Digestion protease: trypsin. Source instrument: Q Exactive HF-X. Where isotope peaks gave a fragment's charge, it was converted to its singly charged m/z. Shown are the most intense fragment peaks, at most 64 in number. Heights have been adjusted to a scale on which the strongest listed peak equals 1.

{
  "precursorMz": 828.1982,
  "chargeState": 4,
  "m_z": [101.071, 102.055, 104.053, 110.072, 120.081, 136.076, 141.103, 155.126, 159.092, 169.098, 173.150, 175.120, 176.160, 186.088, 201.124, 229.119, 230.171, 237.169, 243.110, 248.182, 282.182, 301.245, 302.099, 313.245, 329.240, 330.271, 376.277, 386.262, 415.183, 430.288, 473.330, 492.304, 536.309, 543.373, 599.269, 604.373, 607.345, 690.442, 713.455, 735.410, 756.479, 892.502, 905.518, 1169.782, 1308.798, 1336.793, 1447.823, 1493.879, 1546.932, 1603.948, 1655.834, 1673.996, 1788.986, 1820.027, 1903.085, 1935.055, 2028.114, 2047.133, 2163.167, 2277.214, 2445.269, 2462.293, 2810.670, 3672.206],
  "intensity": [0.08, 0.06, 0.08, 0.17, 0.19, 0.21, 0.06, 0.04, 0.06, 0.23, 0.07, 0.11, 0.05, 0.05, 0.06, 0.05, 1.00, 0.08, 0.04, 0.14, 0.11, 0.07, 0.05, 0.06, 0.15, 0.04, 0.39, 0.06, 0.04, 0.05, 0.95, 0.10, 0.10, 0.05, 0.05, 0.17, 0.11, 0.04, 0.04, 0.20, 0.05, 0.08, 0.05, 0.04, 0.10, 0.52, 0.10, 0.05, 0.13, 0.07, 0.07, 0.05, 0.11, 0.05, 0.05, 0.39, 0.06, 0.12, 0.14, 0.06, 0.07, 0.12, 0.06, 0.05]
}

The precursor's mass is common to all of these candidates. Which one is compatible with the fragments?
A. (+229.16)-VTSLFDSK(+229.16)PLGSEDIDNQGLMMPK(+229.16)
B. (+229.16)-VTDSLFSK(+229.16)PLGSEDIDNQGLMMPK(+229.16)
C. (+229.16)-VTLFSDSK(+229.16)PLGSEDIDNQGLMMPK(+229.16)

C
b and y ions matched in the spectrum: 17 for A, 17 for B and 19 for C.

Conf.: high, 99%
Ions assigned: 101.071 = immonium Q, 102.055 = immonium E, 104.053 = immonium M, 120.081 = immonium F, 186.088 = QG internal, 201.124 = DI-CO internal, 229.119 = DI internal, 230.171 = whole tag, 237.169 = y2^2+, 243.110 = NQ internal, 301.245 = a1, 329.240 = b1, 376.277 = y1, 430.288 = b2, 473.330 = y2, 543.373 = b3, 599.269 = PLGSED internal, 604.373 = y3, 690.442 = b4, 735.410 = y4, 892.502 = b6, 905.518 = y6, 1308.798 = a8, 1336.793 = b8, 1546.932 = b10, 1603.948 = b11, 1820.027 = b13, 1935.055 = b14, 2163.167 = b16, 2277.214 = b17, 2445.269 = b19-NH3, 2462.293 = b19